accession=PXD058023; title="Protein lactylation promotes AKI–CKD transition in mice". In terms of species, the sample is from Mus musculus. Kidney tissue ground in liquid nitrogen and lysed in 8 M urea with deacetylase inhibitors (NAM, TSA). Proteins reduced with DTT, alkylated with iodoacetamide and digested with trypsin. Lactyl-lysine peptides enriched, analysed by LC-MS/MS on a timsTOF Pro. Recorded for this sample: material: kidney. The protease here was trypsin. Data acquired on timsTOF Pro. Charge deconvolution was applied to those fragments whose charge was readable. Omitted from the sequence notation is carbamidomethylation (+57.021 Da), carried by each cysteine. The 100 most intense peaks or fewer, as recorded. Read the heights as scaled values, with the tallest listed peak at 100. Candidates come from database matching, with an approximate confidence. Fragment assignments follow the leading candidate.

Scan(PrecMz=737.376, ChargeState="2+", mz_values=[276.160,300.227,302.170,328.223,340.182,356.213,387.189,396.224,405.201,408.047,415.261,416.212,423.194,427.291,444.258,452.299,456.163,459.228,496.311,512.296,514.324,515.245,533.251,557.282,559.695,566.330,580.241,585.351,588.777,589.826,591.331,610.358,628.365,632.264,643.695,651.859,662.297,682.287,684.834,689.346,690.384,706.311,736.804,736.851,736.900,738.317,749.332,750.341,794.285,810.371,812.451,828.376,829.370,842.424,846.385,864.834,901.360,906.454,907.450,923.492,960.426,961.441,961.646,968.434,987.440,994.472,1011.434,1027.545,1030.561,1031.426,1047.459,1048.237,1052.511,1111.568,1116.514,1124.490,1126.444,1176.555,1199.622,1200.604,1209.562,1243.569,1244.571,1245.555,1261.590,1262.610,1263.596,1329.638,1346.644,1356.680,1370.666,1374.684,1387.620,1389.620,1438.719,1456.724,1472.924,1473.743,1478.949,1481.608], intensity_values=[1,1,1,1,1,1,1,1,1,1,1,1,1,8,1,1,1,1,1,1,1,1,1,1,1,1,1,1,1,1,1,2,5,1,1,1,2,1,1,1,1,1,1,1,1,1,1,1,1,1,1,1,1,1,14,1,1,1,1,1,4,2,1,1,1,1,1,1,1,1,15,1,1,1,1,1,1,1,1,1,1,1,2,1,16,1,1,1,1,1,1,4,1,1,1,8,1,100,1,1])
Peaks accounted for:
y3 +EEK 405.201
y4 +Q 533.251
y5 +E 662.297
y6 +S 749.332
y7 +P 846.385
y8 +N 960.426
y9 +S 1047.459
y10 +K(+86.04) 1261.590
y11 +L 1374.684
b3 +VLK(+86.04) 427.291
b4 +S 514.324
b5 +N 628.365
b7 +PS 812.451
y3-H2O 387.189
y4-H2O 515.245
y7-H2O 828.376
y10-H2O 1243.569
y10-NH3 1244.571
b4-H2O 496.311
b5-H2O 610.358
precursor 1473.743
K(+86.04)SN internal 416.212
Likeliest peptide: VLK(+86.04)SNPSEQEEK
Probability correct: 0.90
Modified residues: hydroxyisobutyrylation on K3
Chemical formula: C62H104N16O25
Theoretical neutral mass: 1472.7359 Da
Intensity explained: 81%
Bond coverage: 9 of 11
Protein: DnaJ homolog subfamily C member 3 (Dnajc3, Q91YW3)
Taxon: Mus musculus
Residues whose order the peaks leave open: E10-K12